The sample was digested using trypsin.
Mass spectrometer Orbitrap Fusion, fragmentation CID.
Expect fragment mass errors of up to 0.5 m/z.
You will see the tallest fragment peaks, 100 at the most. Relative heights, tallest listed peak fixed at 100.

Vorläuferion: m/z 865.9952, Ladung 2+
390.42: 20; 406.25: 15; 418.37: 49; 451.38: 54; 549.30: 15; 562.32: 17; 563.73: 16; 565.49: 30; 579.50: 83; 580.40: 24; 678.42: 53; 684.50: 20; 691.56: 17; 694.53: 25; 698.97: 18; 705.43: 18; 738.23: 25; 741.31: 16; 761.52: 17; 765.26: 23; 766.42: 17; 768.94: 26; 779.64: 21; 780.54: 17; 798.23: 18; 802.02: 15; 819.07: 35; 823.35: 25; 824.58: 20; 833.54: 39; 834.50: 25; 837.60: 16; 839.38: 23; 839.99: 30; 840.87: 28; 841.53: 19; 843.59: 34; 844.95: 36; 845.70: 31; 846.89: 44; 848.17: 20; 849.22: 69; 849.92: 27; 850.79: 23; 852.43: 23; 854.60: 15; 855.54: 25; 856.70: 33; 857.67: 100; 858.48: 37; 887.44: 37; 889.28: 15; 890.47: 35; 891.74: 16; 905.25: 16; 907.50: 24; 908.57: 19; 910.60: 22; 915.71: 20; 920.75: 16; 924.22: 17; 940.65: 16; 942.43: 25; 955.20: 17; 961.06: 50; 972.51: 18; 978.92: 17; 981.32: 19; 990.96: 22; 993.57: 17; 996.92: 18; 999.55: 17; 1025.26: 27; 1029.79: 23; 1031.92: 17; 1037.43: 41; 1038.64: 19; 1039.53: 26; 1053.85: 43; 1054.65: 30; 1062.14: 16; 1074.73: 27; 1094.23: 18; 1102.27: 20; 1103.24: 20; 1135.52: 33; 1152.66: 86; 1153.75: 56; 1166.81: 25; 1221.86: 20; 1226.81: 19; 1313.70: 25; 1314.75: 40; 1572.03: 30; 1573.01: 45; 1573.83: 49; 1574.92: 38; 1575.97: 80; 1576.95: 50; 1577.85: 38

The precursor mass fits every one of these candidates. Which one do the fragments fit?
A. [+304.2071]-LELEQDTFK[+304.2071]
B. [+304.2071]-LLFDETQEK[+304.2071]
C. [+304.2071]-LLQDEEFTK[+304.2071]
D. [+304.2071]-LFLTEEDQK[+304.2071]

D, i.e. [+304.2071]-LFLTEEDQK[+304.2071].

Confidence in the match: confident
Explained peaks:
- b7, 1152.66
- y2, 579.50
- b7 isotope, 1153.75
- y1, 451.38
- b3, 678.42
- b1, 418.37
- y6, 1053.85
- parent-H2O++, 856.70
- b2, 565.49
- y6 isotope, 1054.65
- y4, 823.35
- y7, 1166.81
- y8, 1313.70
- y3, 694.53
- y2 isotope, 580.40
- b4, 779.64
- a1, 390.42
- b4-H2O, 761.52
- y2-NH3, 562.32